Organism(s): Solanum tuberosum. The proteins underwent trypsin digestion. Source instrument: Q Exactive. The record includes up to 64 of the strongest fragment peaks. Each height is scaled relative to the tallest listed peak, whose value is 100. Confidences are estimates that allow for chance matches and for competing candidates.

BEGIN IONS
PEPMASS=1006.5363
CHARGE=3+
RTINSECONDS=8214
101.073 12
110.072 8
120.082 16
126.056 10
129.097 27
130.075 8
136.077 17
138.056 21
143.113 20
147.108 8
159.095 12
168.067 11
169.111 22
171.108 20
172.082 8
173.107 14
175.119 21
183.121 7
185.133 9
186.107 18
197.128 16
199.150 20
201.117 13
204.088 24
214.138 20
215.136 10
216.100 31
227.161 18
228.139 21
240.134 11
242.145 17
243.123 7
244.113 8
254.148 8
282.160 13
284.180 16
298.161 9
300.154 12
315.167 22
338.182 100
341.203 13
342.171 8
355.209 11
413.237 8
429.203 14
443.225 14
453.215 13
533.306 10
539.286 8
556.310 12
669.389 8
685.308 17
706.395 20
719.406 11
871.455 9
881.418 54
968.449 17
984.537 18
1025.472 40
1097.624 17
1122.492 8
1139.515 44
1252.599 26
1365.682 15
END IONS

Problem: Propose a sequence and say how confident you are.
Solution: GIIEKENSLITNVQILLNGSPVTMDYR
Est. probability: 99%

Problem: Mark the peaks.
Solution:
175.119 → y1
338.182 → y2
881.418 → y7
968.449 → y8
1025.472 → y9
1139.515 → y10
1252.599 → y11
1365.682 → y12
413.237 → b4
871.455 → b8
984.537 → b9
1097.624 → b10
706.395 → b13++
1122.492 → y10-NH3
197.128 → internal PV
315.167 → internal NSL
443.225 → internal TNVQ
136.077 → Y immonium

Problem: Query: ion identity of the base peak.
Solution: m/z 338.182 represents y2, namely the last 2 residues (YR), charge 1+.

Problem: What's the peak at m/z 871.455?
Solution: The peak at m/z 871.455 comes from b8, that is, the first 8 residues (GIIEKENS), charge 1+.

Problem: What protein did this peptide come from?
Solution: Wound-induced proteinase inhibitor 1 (P08454), residues 60 to 86 (other genes whose proteins hold it: 1).

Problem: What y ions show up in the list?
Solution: y1, y2, y7, y8, y9, y10, y11 and y12.